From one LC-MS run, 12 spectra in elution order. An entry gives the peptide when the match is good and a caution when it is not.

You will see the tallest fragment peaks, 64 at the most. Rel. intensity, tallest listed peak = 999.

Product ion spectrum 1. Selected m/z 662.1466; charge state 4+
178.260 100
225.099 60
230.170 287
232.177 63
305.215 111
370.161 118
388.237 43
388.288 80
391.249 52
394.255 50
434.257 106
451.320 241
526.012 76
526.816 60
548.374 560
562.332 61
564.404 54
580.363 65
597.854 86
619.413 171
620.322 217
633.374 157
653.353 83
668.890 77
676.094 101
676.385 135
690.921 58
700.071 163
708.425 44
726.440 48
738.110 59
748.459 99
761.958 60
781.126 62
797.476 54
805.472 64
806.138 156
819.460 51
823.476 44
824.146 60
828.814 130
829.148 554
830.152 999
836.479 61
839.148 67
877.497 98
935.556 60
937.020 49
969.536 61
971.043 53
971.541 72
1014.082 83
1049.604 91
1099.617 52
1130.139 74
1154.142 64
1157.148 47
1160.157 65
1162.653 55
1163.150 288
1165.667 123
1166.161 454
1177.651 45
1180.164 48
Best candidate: (+304.21)-EADK(+304.21)AAAAK(+304.21)EEAPK(+304.21) - 99%
Mass error: +1.2 ppm
Bond coverage: 12 of 13
Labelled peaks:
m/z 305.215: cleaved tag
m/z 434.257: b1
m/z 451.320: y1
m/z 526.816: b4^2
m/z 548.374: y2
m/z 562.332: b5^2
m/z 597.854: b6^2
m/z 619.413: y3
m/z 620.322: b3
m/z 633.374: b7^2
m/z 668.890: b8^2
m/z 676.094: y11^3
m/z 676.385: b11^3
m/z 690.921: y7^2
m/z 700.071: b12^3
m/z 726.440: y8^2
m/z 738.110: y13^3
m/z 748.459: y4
m/z 761.958: y9^2
m/z 797.476: y10^2
m/z 877.497: y5
m/z 1014.082: b11^2
m/z 1049.604: b12^2

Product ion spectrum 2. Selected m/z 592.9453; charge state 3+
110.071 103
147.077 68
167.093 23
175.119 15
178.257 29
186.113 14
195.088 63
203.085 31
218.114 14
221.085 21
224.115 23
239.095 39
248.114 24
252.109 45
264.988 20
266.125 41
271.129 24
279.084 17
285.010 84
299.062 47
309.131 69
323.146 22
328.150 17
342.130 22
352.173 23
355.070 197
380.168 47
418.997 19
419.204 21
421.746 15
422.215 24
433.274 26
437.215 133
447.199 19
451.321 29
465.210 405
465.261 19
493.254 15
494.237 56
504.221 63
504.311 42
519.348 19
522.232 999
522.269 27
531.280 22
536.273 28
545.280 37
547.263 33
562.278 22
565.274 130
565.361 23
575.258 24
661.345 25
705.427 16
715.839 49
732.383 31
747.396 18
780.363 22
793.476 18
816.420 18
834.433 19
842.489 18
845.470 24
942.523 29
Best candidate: (+304.21)-LTWHSC(+57.02)PEDEAQ - 90%
Mass error: +1.8 ppm
Bond coverage: 8 of 11
Labelled peaks:
m/z 110.071: immonium H
m/z 147.077: y1
m/z 218.114: y2
m/z 421.746: b4^2
m/z 465.261: b5^2
m/z 519.348: b2
m/z 536.273: b6-18^2
m/z 545.280: b6^2
m/z 705.427: b3
m/z 715.839: b9^2
m/z 780.363: b10^2
m/z 842.489: b4

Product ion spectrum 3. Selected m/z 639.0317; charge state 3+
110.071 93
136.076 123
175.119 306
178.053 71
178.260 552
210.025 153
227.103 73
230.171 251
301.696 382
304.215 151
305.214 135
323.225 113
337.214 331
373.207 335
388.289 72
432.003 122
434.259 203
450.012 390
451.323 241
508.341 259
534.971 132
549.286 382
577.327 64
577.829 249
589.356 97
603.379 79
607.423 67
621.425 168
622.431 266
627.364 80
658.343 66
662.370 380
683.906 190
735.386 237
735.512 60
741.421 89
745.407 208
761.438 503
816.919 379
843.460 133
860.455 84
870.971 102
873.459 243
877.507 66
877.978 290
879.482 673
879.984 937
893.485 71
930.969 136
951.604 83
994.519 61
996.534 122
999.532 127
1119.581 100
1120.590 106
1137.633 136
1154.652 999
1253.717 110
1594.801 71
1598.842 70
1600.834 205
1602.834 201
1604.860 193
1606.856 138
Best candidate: (+304.21)-EDLVPYTGEK(+304.21)R - 99%
Mass error: +1.3 ppm
Bond coverage: 6 of 10
Labelled peaks:
m/z 136.076: immonium Y
m/z 175.119: y1
m/z 304.215: y2^2
m/z 305.214: cleaved tag
m/z 434.259: b1
m/z 549.286: b2
m/z 577.829: y7^2
m/z 607.423: y2
m/z 627.364: y8^2
m/z 662.370: b3
m/z 683.906: y9^2
m/z 741.421: y10^2
m/z 761.438: b4
m/z 877.507: y5-17
m/z 1137.633: y7-17
m/z 1154.652: y7
m/z 1253.717: y8

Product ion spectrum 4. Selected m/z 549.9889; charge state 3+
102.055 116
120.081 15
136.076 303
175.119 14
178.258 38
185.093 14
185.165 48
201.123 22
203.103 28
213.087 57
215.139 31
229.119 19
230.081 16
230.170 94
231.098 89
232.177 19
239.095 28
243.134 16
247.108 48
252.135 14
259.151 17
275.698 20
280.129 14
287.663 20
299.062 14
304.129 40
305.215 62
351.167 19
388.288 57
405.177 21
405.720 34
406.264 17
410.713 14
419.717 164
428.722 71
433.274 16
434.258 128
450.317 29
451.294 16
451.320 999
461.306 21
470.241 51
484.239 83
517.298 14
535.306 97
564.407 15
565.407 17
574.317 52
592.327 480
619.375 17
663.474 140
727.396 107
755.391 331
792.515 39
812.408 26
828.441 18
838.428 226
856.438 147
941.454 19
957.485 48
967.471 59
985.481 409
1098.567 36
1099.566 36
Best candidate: (+304.21)-ETGYTELVK(+304.21) - 99%
Mass error: +4.4 ppm
Bond coverage: 8 of 8
Labelled peaks:
m/z 102.055: immonium E
m/z 136.076: immonium Y
m/z 203.103: int. TE-28
m/z 213.087: int. TE-18
m/z 215.139: int. EL-28
m/z 231.098: int. TE
m/z 243.134: int. EL
m/z 275.698: y2^2
m/z 305.215: cleaved tag
m/z 406.264: a1
m/z 434.258: b1
m/z 451.320: y1
m/z 517.298: b2-18
m/z 535.306: b2
m/z 574.317: b3-18
m/z 592.327: b3
m/z 663.474: y3
m/z 727.396: a4
m/z 755.391: b4
m/z 792.515: y4
m/z 828.441: a5
m/z 838.428: b5-18
m/z 856.438: b5
m/z 957.485: a6
m/z 967.471: b6-18
m/z 985.481: b6
m/z 1098.567: b7
m/z 1099.566: b7+i

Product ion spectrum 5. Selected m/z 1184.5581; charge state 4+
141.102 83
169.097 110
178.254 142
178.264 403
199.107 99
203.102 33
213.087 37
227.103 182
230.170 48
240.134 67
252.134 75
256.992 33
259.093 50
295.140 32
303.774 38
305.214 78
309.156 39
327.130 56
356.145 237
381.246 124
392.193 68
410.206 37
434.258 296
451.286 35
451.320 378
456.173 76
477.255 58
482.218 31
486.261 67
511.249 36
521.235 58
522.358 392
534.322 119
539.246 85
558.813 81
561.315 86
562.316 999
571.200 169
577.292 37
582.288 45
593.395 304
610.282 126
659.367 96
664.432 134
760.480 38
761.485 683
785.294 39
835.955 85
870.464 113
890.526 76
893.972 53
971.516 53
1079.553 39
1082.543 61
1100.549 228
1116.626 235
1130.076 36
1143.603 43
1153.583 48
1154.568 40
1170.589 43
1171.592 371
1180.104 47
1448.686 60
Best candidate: (+304.21)-EQPPNTEAPDNEDVDYEETTEEIDREPTAPEEPAAAK(+304.21) - 90%
Mass error: -0.9 ppm
Bond coverage: 16 of 36
Labelled peaks:
m/z 141.102: int. AP-28
m/z 169.097: int. AP
m/z 199.107: int. PT
m/z 203.102: int. TT
m/z 213.087: int. PD
m/z 227.103: int. EP
m/z 240.134: int. PAA
m/z 259.093: int. EE
m/z 305.214: cleaved tag
m/z 309.156: int. PPN
m/z 327.130: int. PDN
m/z 356.145: int. PEE
m/z 381.246: y5^2
m/z 410.206: int. PPNT
m/z 434.258: b1
m/z 451.320: y1
m/z 456.173: int. PDNE
m/z 522.358: y2
m/z 534.322: a2
m/z 539.246: int. PPNTE
m/z 558.813: y8^2
m/z 562.316: b2
m/z 571.200: int. PDNED
m/z 593.395: y3
m/z 610.282: int. PPNTEA
m/z 659.367: b3
m/z 664.432: y4
m/z 761.485: y5
m/z 835.955: y13^2
m/z 870.464: b5
m/z 890.526: y6
m/z 971.516: b6
m/z 1082.543: b7-18
m/z 1100.549: b7
m/z 1116.626: y8
m/z 1143.603: a8
m/z 1153.583: b8-18
m/z 1154.568: b8-17
m/z 1171.592: b8
m/z 1180.104: y19^2

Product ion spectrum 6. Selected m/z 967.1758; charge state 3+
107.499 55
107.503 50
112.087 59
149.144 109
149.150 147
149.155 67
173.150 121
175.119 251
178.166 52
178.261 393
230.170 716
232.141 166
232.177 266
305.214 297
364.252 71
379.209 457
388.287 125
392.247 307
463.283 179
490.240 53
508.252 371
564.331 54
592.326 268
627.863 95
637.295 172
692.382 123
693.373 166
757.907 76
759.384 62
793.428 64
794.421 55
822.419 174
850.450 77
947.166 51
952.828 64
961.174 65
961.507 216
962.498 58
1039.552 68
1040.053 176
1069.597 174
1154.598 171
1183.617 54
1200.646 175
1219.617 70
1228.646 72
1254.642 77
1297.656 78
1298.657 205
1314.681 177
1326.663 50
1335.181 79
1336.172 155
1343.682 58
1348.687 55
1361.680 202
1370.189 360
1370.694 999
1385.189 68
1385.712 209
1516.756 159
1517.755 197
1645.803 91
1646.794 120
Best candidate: (+304.21)-SAETEK(+304.21)EMANMK(+304.21)EEFGR - 99%
Mass error: +0.6 ppm
Bond coverage: 16 of 16
Labelled peaks:
m/z 112.087: immonium R-17
m/z 175.119: y1
m/z 232.141: y2
m/z 305.214: cleaved tag
m/z 364.252: a1
m/z 379.209: y3
m/z 392.247: b1
m/z 463.283: b2
m/z 490.240: y4-18
m/z 508.252: y4
m/z 564.331: a3
m/z 592.326: b3
m/z 627.863: b6^2
m/z 637.295: y5
m/z 692.382: b7^2
m/z 693.373: b4
m/z 757.907: b8^2
m/z 793.428: b9^2
m/z 794.421: a5
m/z 822.419: b5
m/z 850.450: b10^2
m/z 961.174: parent-18^3
m/z 961.507: parent-17^3
m/z 1039.552: y12^2
m/z 1069.597: y6
m/z 1154.598: y14^2
m/z 1183.617: y7-17
m/z 1200.646: y7
m/z 1254.642: y16^2
m/z 1297.656: y8-17
m/z 1314.681: y8
m/z 1385.712: y9
m/z 1516.756: y10
m/z 1517.755: y10+i
m/z 1645.803: y11
m/z 1646.794: y11+i

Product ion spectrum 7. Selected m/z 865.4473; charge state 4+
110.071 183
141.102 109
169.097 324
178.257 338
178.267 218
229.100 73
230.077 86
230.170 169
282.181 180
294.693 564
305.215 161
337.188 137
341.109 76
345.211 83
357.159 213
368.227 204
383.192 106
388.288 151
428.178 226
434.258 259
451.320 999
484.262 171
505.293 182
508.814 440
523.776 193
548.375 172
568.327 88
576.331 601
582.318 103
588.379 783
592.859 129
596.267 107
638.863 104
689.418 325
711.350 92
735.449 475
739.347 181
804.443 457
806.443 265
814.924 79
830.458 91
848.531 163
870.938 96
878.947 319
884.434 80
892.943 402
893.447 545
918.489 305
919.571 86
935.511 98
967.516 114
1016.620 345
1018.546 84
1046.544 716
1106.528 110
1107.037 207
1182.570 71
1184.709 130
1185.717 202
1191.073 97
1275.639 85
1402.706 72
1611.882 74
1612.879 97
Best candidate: (+304.21)-EAALNNQPMQVM(+15.99)AEPSNEPAPALFHK(+304.21) - 45% / (+304.21)-EAALNNQPM(+15.99)QVMAEPSNEPAPALFHK(+304.21) - 45%
Labelled peaks for the first candidate:
m/z 110.071: immonium H
m/z 141.102: int. PA-28
m/z 169.097: int. PA
m/z 229.100: int. PM
m/z 282.181: int. PAL
m/z 294.693: y2^2
m/z 305.215: cleaved tag
m/z 337.188: int. PAPA
m/z 357.159: int. QPM
m/z 368.227: y3^2
m/z 428.178: int. EPSN
m/z 434.258: b1
m/z 451.320: y1
m/z 505.293: b2
m/z 508.814: y6^2
m/z 576.331: b3
m/z 588.379: y2
m/z 592.859: y8^2
m/z 596.267: int. PSNEPA
m/z 689.418: b4
m/z 735.449: y3
m/z 806.443: y12^2
m/z 848.531: y4
m/z 919.571: y5
m/z 1016.620: y6
m/z 1184.709: y8
m/z 1611.882: y12
m/z 1612.879: y12+i

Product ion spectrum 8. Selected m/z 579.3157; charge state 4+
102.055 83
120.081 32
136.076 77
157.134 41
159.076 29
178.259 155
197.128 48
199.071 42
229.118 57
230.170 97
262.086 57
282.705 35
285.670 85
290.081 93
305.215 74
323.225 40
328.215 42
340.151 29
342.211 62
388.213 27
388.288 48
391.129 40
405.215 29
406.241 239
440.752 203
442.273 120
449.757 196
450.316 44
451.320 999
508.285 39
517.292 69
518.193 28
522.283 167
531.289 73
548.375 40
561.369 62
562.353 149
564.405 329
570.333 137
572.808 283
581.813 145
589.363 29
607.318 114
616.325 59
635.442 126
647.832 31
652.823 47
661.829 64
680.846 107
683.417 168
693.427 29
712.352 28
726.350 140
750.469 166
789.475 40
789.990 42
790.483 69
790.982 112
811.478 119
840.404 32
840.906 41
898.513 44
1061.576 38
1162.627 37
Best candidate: (+304.21)-HQIQSYTC(+57.02)EIDALK(+304.21) - 99%
Mass error: +2.3 ppm
Bond coverage: 13 of 13
Labelled peaks:
m/z 102.055: immonium E
m/z 136.076: immonium Y
m/z 229.118: int. ID
m/z 262.086: int. TC(+57.02)
m/z 282.705: y2^2
m/z 285.670: b2^2
m/z 290.081: int. C(+57.02)E
m/z 305.215: cleaved tag
m/z 342.211: b3^2
m/z 391.129: int. TC(+57.02)E
m/z 406.241: b4^2
m/z 440.752: b5-18^2
m/z 442.273: b1
m/z 449.757: b5^2
m/z 451.320: y1
m/z 518.193: int. C(+57.02)EID
m/z 522.283: b6-18^2
m/z 531.289: b6^2
m/z 564.405: y2
m/z 570.333: b2
m/z 572.808: b7-18^2
m/z 581.813: b7^2
m/z 635.442: y3
m/z 652.823: b8-18^2
m/z 661.829: b8^2
m/z 683.417: b3
m/z 726.350: b9^2
m/z 750.469: y4
m/z 811.478: b4
m/z 840.404: b11^2
m/z 840.906: b11^2+i
m/z 898.513: b5
m/z 1061.576: b6
m/z 1162.627: b7

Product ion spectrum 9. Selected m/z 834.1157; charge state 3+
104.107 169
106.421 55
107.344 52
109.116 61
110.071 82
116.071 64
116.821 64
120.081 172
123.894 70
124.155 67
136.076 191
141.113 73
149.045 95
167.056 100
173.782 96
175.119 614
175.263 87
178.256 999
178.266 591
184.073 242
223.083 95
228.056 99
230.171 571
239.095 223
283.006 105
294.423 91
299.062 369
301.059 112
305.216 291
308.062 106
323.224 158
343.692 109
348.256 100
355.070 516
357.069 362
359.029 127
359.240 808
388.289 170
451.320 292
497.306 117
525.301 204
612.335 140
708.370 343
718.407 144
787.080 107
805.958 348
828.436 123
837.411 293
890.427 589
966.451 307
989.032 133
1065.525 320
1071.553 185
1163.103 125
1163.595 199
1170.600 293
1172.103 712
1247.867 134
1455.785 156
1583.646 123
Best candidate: (+304.21)-GYSYDLK(+304.21)VEEAYDLAR - 99%
Mass error: +4.4 ppm
Bond coverage: 9 of 15
Labelled peaks:
m/z 136.076: immonium Y
m/z 175.119: y1
m/z 305.216: cleaved tag
m/z 359.240: y3
m/z 497.306: a2
m/z 525.301: b2
m/z 612.335: b3
m/z 708.370: y6
m/z 718.407: b7^2
m/z 805.958: y11^2
m/z 828.436: parent-17^3
m/z 837.411: y7
m/z 890.427: b5
m/z 966.451: y8
m/z 1065.525: y9
m/z 1071.553: b13^2
m/z 1163.595: b15^2

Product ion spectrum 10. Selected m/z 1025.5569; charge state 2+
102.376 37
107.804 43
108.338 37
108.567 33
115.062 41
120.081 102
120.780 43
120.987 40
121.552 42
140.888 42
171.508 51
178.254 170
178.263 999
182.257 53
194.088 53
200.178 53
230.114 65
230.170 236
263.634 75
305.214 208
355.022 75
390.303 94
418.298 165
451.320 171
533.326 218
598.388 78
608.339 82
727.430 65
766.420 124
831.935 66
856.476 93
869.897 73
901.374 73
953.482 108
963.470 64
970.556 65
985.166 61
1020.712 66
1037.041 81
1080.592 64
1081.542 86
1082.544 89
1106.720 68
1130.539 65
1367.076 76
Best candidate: (+304.21)-IDFSADQIEEFK(+304.21) - 99%
Mass error: +3.7 ppm
Bond coverage: 8 of 11
Labelled peaks:
m/z 120.081: immonium F
m/z 305.214: cleaved tag
m/z 390.303: a1
m/z 418.298: b1
m/z 451.320: y1
m/z 533.326: b2
m/z 598.388: y2
m/z 727.430: y3
m/z 856.476: y4
m/z 953.482: b6
m/z 1080.592: y6-17
m/z 1081.542: b7
m/z 1082.544: b7+i

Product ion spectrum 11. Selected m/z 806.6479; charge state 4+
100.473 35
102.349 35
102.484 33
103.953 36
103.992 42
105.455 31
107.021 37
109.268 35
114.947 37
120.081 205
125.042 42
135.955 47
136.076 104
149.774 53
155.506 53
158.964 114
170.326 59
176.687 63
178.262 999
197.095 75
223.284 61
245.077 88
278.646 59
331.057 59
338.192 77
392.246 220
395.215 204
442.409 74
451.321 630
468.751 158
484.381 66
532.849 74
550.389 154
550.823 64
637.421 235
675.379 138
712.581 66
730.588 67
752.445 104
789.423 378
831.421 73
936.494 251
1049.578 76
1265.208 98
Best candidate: (+304.21)-SPWNFLGDELYEQSDEEQDSVK(+304.21) - 90%
Mass error: +4.2 ppm
Bond coverage: 9 of 21
Labelled peaks:
m/z 120.081: immonium F
m/z 136.076: immonium Y
m/z 245.077: int. DE
m/z 392.246: b1
m/z 451.321: y1
m/z 550.389: y2
m/z 637.421: y3
m/z 675.379: b3
m/z 752.445: y4
m/z 789.423: b4
m/z 936.494: b5
m/z 1049.578: b6

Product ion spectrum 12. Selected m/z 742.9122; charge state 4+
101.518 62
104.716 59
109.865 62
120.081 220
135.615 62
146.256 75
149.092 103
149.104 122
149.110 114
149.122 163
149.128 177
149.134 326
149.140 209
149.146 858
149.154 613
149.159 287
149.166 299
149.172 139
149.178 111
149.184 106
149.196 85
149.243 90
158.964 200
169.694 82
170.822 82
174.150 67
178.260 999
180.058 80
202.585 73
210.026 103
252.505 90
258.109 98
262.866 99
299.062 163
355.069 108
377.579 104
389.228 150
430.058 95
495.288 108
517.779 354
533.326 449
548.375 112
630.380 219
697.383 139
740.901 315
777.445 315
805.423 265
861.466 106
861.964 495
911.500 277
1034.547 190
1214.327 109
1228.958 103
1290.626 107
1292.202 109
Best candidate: (+304.21)-LDPFQELVLESNSVDELREK(+304.21) - 90%
Mass error: +4.9 ppm
Bond coverage: 9 of 19
Labelled peaks:
m/z 120.081: immonium F
m/z 533.326: b2
m/z 630.380: b3
m/z 697.383: y9^2
m/z 740.901: y10^2
m/z 777.445: b4
m/z 805.423: y11^2
m/z 861.964: y12^2
m/z 911.500: y13^2
m/z 1034.547: b6

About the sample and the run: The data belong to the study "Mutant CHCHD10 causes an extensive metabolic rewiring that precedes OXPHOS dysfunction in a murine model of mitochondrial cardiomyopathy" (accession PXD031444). Species of origin: Mus musculus. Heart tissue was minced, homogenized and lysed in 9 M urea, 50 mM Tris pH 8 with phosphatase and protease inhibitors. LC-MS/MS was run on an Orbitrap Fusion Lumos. Sample conditions: material: heart. Protease used: trypsin. The instrument was Orbitrap Fusion Lumos, and the fragmentation method was HCD.